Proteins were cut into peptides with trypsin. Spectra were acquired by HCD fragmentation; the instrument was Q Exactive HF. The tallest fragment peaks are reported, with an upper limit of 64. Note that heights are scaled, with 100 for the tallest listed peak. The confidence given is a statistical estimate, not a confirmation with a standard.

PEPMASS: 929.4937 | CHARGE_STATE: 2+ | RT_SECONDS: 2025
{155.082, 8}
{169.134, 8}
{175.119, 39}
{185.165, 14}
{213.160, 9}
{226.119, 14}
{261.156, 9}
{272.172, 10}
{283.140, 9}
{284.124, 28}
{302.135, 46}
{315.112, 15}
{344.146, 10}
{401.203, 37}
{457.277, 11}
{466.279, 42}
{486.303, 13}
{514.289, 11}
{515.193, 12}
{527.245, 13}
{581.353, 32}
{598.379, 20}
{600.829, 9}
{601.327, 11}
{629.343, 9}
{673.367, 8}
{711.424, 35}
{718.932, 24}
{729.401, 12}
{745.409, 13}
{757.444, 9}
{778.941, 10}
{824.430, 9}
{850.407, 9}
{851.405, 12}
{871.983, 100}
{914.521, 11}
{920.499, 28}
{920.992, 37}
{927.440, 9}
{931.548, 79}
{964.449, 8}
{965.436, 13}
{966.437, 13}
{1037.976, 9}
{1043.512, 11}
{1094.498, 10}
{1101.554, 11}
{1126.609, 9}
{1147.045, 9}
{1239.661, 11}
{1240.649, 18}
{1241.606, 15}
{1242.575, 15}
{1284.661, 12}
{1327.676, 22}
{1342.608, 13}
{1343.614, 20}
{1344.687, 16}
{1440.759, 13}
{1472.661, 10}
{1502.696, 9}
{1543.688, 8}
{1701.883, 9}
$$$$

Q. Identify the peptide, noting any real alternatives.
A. DSVVLSGGPDYAVPLGRR
Estimated probability: 0.99

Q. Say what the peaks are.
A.
ion	m/z
int GP	155.08
y1	175.12
int VL-28	185.17
int VL	213.16
b3-18	284.12
b3	302.14
b4	401.20
b5	514.29
y5-17	581.35
y5	598.38
y11^2+	600.83
b6	601.33
y12^2+	629.34
y14^2+	729.40
y17^2+	871.98
y8-17	914.52
precursor-18^2+	920.50
precursor-17^2+	920.99
b10	927.44
y8	931.55
y10-17	1126.61
y12-18	1239.66
y12-17	1240.65
y13-17	1327.68
y14-17	1440.76

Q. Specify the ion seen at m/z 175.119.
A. The ion y1 accounts for m/z 175.119: the last residue (R), charge 1+.

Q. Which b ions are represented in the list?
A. b3, b4, b5, b6 and b10.

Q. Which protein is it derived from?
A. Peroxidase 12 (PER12, Q96520), residues 150 to 167 (not unique: other genes encoding it, 3).

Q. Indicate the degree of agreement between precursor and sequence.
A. Computed m/z 929.4945, giving -0.9 ppm error.